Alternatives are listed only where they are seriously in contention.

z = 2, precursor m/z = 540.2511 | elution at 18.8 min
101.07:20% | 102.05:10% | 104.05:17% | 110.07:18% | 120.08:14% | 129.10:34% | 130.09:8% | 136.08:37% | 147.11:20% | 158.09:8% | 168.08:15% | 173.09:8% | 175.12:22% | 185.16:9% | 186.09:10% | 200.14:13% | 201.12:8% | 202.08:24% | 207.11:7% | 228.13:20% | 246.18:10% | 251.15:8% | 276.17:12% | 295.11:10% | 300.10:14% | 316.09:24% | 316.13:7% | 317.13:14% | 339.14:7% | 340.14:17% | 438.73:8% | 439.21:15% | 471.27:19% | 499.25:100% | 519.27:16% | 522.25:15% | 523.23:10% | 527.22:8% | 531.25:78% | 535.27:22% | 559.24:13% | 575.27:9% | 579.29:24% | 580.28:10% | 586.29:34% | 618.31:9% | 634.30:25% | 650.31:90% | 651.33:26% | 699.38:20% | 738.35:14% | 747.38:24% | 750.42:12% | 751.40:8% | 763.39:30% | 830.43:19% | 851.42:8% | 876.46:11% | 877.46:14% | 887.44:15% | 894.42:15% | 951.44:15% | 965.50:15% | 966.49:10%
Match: QGMLDNVM(+15.99)R
Conf.: 75%
Other possibilities: QGM(+15.99)LDNVMR (25%)
The site of the modification is ambiguous.
Protein match: Glutamate dehydrogenase (Celly_1161, F0RFP1) | Protein's organism: Cellulophaga lytica
Ion assignments (top candidate): a(1) 101.07, imm(M) 104.05, a(2) 158.09, b(2)-H2O 168.08, y(1) 175.12, b(2) 186.09, b(3)-NH3 300.10, b(3) 317.13, y(4)-CH4SO 471.27, prec-H2O++ 531.25, y(4) 535.27, y(5)-CH4SO 586.29, y(6)-CH4SO 699.38, y(7)-CH4SO 830.43, y(8)-CH4SO 887.44, y(7) 894.42, y(8) 951.44

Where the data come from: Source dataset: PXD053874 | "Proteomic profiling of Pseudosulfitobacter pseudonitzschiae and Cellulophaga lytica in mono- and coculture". Organisms in this study: Cellulophaga lytica and Pseudosulfitobacter pseudonitzschiae. The digestion used trypsin. Acquired on Orbitrap Exploris 480 with HCD.